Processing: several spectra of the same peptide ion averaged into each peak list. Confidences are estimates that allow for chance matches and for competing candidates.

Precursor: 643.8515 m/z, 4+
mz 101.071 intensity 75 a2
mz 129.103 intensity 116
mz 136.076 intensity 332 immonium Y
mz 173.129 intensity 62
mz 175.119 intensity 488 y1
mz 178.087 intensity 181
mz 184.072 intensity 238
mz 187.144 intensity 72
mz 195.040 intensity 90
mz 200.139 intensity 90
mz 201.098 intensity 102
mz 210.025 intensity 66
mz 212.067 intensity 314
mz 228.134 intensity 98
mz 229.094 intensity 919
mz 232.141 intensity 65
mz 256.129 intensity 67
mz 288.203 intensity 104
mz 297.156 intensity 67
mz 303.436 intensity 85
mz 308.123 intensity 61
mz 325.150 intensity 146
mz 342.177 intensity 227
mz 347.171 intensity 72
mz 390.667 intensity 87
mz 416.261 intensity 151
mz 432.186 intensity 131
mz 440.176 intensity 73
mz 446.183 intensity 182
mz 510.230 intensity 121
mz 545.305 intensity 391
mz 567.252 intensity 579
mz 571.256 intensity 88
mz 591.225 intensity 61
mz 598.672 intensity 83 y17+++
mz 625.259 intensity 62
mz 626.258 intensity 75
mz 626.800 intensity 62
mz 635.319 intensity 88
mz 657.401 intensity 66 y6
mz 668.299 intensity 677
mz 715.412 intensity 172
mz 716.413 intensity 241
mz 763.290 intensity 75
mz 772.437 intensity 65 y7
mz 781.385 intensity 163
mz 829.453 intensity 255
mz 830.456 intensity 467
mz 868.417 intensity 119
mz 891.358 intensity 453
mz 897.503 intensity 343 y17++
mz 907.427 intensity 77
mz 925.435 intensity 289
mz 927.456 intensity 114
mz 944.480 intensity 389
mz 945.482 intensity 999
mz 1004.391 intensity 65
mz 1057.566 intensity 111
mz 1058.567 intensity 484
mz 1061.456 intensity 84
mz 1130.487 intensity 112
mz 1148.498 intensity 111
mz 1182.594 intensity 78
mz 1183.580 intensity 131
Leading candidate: AGTYATTLPAGREGVINKDINGVVR
Est. probability: 60%

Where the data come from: Species sampled: Escherichia coli. These are HCD spectra.